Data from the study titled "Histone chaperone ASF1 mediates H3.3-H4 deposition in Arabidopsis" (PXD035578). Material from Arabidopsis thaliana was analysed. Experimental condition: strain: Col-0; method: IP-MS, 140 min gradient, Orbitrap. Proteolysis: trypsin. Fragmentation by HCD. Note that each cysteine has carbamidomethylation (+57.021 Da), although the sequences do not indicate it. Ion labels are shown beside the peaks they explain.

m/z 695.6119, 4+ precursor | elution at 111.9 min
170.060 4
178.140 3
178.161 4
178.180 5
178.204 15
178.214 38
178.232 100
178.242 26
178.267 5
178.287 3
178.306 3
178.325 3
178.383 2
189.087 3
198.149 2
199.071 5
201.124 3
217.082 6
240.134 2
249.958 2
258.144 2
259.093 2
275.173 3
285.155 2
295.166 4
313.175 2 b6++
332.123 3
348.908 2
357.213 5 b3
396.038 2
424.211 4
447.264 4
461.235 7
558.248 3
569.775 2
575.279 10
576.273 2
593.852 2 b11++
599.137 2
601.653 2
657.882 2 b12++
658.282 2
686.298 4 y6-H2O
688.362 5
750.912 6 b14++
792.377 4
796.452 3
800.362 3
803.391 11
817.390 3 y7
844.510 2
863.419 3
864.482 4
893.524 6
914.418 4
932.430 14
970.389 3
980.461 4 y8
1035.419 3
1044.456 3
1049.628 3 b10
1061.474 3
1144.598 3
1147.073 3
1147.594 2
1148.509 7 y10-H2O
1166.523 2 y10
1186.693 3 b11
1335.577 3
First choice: KLDPNGIVVLHQADIGEYLRGEDDL
How sure: probable
Could also be: none found
Modifications: none; Chemical formula: C122H195N33O41; Cleavages seen: 9 of 24; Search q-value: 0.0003